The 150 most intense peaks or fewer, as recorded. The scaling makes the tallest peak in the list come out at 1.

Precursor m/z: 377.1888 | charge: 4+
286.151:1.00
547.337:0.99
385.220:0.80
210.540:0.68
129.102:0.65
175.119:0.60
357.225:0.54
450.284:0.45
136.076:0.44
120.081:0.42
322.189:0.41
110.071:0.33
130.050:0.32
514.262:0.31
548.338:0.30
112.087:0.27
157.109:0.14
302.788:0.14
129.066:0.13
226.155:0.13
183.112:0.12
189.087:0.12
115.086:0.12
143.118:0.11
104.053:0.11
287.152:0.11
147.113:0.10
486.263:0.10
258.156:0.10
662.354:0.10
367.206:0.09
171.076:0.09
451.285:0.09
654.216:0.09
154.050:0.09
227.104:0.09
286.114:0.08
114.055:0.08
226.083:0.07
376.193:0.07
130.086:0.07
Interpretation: REVENSEDPKFR, 99%
Explained intensity: 62%
Protein: Vinculin (VCL, P18206)
Residues: 769-780
Measured neutral mass: 1504.726 Da
Peak labels: b2 at 286.15 | y4 at 547.34 | b3 at 385.22 | y1 at 175.12 | a3 at 357.23 | y3 at 450.28 | immonium F at 120.08 | y2 at 322.19 | b4 at 514.26 | y4 isotope at 548.34 | immonium R-NH3 at 112.09 | y1-H2O at 157.11 | PK internal at 226.16 | b2 isotope at 287.15 | a2 at 258.16 | y5 at 662.35 | b3-H2O at 367.21 | y3 isotope at 451.29

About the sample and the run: The sample is from Homo sapiens. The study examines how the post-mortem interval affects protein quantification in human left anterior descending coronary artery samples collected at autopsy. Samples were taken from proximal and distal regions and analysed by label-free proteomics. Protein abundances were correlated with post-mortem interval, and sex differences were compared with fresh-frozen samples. Recorded for this sample: material: left anterior descending coronary artery, distal segment. Proteolysis: trypsin. Mass spectrometer Q Exactive HF, fragmentation HCD.